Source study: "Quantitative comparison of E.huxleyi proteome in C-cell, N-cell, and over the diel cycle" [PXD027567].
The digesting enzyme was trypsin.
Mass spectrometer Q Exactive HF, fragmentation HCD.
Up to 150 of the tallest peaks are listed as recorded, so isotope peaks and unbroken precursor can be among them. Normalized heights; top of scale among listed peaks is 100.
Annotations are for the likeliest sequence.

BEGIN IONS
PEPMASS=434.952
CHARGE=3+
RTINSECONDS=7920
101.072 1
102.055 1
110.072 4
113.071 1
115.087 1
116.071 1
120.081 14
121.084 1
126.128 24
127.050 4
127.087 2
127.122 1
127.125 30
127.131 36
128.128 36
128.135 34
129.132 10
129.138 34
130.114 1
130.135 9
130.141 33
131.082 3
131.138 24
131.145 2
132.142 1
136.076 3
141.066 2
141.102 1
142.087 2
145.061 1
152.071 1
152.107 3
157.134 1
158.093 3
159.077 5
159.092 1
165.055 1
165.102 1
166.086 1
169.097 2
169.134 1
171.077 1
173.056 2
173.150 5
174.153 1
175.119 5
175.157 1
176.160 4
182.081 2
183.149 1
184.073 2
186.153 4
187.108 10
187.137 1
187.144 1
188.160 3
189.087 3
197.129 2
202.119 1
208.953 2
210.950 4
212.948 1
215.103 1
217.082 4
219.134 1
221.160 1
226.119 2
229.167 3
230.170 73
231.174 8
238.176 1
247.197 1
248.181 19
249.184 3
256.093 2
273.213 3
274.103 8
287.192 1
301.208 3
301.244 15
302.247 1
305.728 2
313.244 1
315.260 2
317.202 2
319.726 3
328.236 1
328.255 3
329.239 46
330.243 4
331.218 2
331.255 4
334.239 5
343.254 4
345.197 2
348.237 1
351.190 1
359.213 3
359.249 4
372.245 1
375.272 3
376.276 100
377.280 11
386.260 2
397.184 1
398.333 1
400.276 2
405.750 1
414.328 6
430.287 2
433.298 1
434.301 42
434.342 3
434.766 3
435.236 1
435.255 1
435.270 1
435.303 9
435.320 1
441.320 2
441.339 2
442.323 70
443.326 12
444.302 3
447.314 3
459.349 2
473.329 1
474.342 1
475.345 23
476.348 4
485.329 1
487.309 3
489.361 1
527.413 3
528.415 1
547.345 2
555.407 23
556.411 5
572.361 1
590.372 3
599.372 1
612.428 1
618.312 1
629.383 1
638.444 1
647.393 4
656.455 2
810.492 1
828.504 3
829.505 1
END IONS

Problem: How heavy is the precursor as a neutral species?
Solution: The neutral mass is 1301.834 Da, from (m/z − 1.00728) × 3.

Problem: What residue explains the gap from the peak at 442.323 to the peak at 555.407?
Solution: Delta = 113.084; match: leucine or isoleucine (L/I) (residue mass 113.084).

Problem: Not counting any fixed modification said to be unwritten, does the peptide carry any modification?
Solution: Yes. Modification(s): a TMT 6/10/11-plex tag on the N-terminus and a TMT 6/10/11-plex tag on K8.

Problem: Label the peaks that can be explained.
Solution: 376.28 y(1) +K[TMT6plex]; 475.35 y(2) +V; 238.18 y(2)^2+; 590.37 y(3) +D; 647.39 y(4) +G; 329.24 b(1) +[TMT6plex]-V; 442.32 b(2) +L; 555.41 b(3) +L; 656.46 b(4) +T; 828.50 b(6) +GD; 359.25 y(1)-NH3; 572.36 y(3)-H2O; 629.38 y(4)-H2O; 638.44 b(4)-H2O; 810.49 b(6)-H2O; 301.24 a(1); 414.33 a(2); 527.41 a(3); 131.08 int TG-CO; 141.07 int TG-H2O; 145.06 int GD-CO; 159.08 int TG; 173.06 int GD; 187.11 int DV-CO; 215.10 int DV; 256.09 int TGD-H2O; 274.10 int TGD; 230.17 whole tag; 126.13 tag reporter; 127.12 tag reporter; 127.13 tag reporter; 127.13 tag reporter; 128.13 tag reporter; 128.14 tag reporter; 129.13 tag reporter; 129.14 tag reporter; 130.14 tag reporter; 130.14 tag reporter; 131.14 tag reporter; 131.15 tag reporter; 132.14 tag reporter iso1; 231.17 whole tag iso1; 302.25 a(1) iso1; 330.24 b(1) iso1; 377.28 y(1) iso1; 443.33 b(2) iso1; 476.35 y(2) iso1; 528.42 a(3) iso1; 556.41 b(3) iso1; 829.51 b(6) iso1

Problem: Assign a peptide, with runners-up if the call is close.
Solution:
#1 [TMT6plex]-VLLTGDVK[TMT6plex] | confident